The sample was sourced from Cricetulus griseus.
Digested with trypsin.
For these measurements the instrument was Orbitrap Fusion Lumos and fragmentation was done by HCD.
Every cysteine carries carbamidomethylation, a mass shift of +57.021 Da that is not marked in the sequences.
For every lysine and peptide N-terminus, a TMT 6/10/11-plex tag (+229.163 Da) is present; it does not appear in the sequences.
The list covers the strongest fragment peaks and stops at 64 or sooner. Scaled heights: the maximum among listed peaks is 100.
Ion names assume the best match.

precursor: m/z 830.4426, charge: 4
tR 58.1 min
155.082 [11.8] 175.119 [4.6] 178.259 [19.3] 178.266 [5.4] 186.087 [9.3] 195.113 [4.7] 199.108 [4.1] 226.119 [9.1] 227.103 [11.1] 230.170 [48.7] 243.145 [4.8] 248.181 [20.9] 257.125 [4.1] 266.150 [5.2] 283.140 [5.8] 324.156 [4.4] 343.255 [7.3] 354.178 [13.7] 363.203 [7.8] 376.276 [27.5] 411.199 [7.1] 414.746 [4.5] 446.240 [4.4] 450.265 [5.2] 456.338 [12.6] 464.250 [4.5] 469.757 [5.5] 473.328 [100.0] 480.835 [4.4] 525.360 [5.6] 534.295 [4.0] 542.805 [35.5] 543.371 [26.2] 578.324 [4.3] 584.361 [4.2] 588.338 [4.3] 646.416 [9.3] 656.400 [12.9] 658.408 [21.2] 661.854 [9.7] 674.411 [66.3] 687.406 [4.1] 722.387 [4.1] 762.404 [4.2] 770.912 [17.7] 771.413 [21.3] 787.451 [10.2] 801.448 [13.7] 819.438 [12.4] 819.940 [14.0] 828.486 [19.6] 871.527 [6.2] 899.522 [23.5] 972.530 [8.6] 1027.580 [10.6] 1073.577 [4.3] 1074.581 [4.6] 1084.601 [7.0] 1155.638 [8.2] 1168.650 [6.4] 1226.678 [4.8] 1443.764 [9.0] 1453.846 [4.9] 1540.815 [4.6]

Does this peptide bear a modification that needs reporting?
The answer is no.

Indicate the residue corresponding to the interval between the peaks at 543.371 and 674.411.
They sit 131.040 apart, and that matches methionine (M) (residue mass 131.040).

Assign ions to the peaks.
y(1) +K 376.28, y(2) +P 473.33, y(4) +GQ 658.41, y(5) +E 787.45, y(7) +GQ 972.53, y(8) +T 1073.58, y(12) 1443.76, y(12) 2+ 722.39, y(13) +P 1540.82, y(13) 2+ 770.91, y(14) 2+ +P 819.44, b(1) +L 343.26, b(2) +L 456.34, b(3) +S 543.37, b(4) +M 674.41, b(6) +PG 828.49, b(7) +A 899.52, b(8) +Q 1027.58, b(9) +G 1084.60, b(10) +A 1155.64, b(11) +A 1226.68, y(3)-NH3 584.36, y(13)-NH3 2+ 762.40, b(3)-H2O 525.36, b(4)-H2O 656.40, a(4) 646.42, a(7) 871.53, internal-PG 155.08, internal-QG 186.09, internal-PP 195.11, internal-PE-CO 199.11, internal-QP 226.12, internal-PE 227.10, internal-GAQ 257.13, internal-PPA 266.15, internal-GQP 283.14, internal-PEP 324.16, internal-PGAQ 354.18, internal-PPPA 363.20, internal-PGAQG 411.20, internal-PPPAT 464.25, cleaved tag 230.17, y(13) 2+ iso1 771.41, y(14) 2+ iso1 819.94, y(8) iso1 1074.58

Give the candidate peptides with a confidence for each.
- LLSMPGAQGAATAGPEPPPATTTGQEGQPK 99%

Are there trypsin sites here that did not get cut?
None.